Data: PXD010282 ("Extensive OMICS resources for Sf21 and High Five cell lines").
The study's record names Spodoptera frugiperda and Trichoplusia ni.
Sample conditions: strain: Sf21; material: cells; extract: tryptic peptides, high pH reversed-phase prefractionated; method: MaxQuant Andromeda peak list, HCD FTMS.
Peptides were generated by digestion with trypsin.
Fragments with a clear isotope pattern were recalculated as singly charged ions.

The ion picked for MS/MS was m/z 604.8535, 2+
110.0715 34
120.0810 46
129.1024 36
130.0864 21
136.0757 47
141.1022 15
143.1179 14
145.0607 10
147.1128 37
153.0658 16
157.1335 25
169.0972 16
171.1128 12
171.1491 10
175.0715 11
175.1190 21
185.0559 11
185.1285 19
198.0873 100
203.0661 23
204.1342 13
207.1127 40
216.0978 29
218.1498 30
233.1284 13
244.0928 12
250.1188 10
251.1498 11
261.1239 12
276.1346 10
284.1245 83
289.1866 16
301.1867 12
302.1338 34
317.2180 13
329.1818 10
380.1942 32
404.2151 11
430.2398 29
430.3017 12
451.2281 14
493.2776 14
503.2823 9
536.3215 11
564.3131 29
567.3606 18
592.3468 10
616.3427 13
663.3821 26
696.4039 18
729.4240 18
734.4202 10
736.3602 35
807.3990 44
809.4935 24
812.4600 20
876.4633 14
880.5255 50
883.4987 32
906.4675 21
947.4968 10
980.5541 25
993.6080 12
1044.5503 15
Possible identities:
1) GSALALEHLVAK - almost certain
Precursor error: -0.0 ppm
Matched intensity: 36%
Cleavages seen: 10 of 11
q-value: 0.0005
Order not shown by the fragments: G1-S2
Ion assignments: 110.0715 -> immonium H | 129.1024 -> y1-H2O | 130.0864 -> y1-NH3 | 145.0607 -> b2 | 147.1128 -> y1 | 198.0873 -> b3-H2O | 216.0978 -> b3 | 218.1498 -> y2 | 301.1867 -> a4 | 317.2180 -> y3 | 329.1818 -> b4 | 380.1942 -> int LEH | 430.3017 -> y4 | 451.2281 -> int ALEH | 493.2776 -> int LEHL | 567.3606 -> y5 | 696.4039 -> y6 | 809.4935 -> y7 | 880.5255 -> y8 | 993.6080 -> y9